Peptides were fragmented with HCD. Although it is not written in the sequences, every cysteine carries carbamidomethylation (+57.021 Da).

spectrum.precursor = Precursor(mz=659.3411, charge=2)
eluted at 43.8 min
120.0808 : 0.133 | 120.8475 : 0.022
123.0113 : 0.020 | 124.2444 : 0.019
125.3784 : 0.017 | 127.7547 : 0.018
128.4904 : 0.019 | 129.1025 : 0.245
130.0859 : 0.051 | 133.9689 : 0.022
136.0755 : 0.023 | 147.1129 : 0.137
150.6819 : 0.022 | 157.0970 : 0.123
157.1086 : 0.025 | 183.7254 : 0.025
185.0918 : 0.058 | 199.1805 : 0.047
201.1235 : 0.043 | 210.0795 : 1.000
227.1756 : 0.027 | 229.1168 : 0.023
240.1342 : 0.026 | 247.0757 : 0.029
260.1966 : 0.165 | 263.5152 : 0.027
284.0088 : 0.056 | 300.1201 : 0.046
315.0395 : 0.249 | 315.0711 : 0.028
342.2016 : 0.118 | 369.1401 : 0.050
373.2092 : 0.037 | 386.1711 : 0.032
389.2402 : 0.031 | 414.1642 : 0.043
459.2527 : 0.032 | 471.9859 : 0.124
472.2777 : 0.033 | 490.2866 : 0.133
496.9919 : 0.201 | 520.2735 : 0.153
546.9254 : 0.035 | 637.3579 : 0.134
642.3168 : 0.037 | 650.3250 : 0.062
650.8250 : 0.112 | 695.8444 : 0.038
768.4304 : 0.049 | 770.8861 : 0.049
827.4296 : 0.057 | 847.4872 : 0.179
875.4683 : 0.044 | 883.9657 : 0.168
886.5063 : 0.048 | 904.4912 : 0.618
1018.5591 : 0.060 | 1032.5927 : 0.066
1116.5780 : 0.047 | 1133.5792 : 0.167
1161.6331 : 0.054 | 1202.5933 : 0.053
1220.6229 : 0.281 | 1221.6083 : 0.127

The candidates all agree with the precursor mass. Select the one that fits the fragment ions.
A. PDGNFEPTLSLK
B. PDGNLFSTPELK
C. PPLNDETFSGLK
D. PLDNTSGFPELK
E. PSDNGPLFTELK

Selected: E, PSDNGPLFTELK.

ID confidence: confident, 99%
Assigned peaks: 147.1129 (y1), 260.1966 (y2), 389.2402 (y3), 490.2866 (y4), 637.3579 (y5), 847.4872 (y7), 1018.5591 (y9), 1133.5792 (y10), 1220.6229 (y11), 185.0918 (b2), 300.1201 (b3), 414.1642 (b4), 129.1025 (y1-H2O), 130.0859 (y1-NH3), 472.2777 (y4-H2O), 886.5063 (y8-H2O), 1202.5933 (y11-H2O), 157.0970 (a2), 650.3250 (parent-H2O^2+), 650.8250 (parent-NH3^2+), 120.0808 (F immonium)